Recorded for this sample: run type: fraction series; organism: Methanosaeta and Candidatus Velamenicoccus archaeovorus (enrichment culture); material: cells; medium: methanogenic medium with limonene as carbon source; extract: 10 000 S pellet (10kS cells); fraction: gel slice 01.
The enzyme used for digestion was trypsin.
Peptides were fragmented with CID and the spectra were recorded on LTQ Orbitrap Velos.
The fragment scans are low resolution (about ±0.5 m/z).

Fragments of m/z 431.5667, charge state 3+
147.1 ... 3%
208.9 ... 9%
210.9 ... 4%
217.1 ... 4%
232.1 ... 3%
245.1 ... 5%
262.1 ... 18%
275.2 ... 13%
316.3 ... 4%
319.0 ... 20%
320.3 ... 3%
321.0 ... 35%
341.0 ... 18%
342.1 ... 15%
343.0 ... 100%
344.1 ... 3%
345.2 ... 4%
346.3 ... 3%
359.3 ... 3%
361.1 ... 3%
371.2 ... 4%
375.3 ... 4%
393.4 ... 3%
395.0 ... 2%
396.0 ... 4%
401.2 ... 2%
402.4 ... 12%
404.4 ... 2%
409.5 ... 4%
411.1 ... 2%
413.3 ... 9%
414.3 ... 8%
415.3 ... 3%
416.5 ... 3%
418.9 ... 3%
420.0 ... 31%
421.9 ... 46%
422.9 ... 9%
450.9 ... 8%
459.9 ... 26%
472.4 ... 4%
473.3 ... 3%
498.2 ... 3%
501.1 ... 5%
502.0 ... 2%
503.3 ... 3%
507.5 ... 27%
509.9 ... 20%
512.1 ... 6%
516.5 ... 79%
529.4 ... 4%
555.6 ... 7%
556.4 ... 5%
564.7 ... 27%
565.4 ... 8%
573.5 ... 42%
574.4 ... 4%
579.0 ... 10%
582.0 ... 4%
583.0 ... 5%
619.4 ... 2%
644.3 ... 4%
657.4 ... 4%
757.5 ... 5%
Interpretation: FNLN(+0.98)GDKLDKK
Conf.: 95%
Runners-up: nothing close
PTMs: deamidation on N4; Molecular formula: C57H93N15O19; Precursor error: +0.8 ppm; Bond coverage: 8 of 10; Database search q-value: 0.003
Peak labels:
147.1 ... 3% y1
208.9 ... 9% ?
210.9 ... 4% ?
217.1 ... 4% ?
232.1 ... 3% ?
245.1 ... 5% ?
262.1 ... 18% b2
275.2 ... 13% y2
316.3 ... 4% y5^2+
319.0 ... 20% ?
320.3 ... 3% ?
321.0 ... 35% ?
341.0 ... 18% ?
342.1 ... 15% ?
343.0 ... 100% ?
344.1 ... 3% ?
345.2 ... 4% ?
346.3 ... 3% ?
359.3 ... 3% ?
361.1 ... 3% ?
371.2 ... 4% ?
375.3 ... 4% b3
393.4 ... 3% ?
395.0 ... 2% ?
396.0 ... 4% ?
401.2 ... 2% ?
402.4 ... 12% y7^2+
404.4 ... 2% ?
409.5 ... 4% ?
411.1 ... 2% ?
413.3 ... 9% ?
414.3 ... 8% ?
415.3 ... 3% ?
416.5 ... 3% ?
418.9 ... 3% ?
420.0 ... 31% ?
421.9 ... 46% ?
422.9 ... 9% ?
450.9 ... 8% y8-18^2+
459.9 ... 26% y8^2+
472.4 ... 4% ?
473.3 ... 3% ?
498.2 ... 3% ?
501.1 ... 5% ?
502.0 ... 2% ?
503.3 ... 3% y4
507.5 ... 27% y9-18^2+
509.9 ... 20% b9^2+
512.1 ... 6% ?
516.5 ... 79% y9^2+
529.4 ... 4% ?
555.6 ... 7% ?
556.4 ... 5% ?
564.7 ... 27% ?
565.4 ... 8% ?
573.5 ... 42% y10^2+
574.4 ... 4% ?
579.0 ... 10% ?
582.0 ... 4% ?
583.0 ... 5% ?
619.4 ... 2% ?
644.3 ... 4% ?
657.4 ... 4% ?
757.5 ... 5% ?